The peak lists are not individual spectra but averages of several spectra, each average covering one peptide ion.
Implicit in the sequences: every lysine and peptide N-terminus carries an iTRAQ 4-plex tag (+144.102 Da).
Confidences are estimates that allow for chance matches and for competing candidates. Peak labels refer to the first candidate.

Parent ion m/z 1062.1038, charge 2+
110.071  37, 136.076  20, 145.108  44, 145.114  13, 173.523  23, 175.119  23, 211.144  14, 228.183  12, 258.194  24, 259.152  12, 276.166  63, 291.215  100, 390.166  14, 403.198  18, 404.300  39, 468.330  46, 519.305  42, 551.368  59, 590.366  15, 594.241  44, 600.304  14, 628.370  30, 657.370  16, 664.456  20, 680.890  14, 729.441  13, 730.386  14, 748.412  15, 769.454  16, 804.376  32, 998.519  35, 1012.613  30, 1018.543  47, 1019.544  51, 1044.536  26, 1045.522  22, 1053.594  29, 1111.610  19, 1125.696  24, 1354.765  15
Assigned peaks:
291.215 → y1
404.300 → y2
551.368 → y3
664.456 → y4
1012.613 → y7
1125.696 → y8
1354.765 → y10
258.194 → b1
519.305 → b3
769.454 → b5
998.519 → b7
1111.610 → b8
730.386 → b11++
1053.594 → precursor-NH3++
211.144 → int(LP)
110.071 → immonium H
145.108 → whole tag
Likeliest peptide: LFNHINDLPNHIFLK
Match confidence: confident, 99%
PTMs: only the fixed ones; Formula: C95[13C]6H155N25[15N]2O23; Calculated mass: 2122.1931 Da

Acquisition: Organism: Plasmodium falciparum. Ion dissociation was performed by HCD.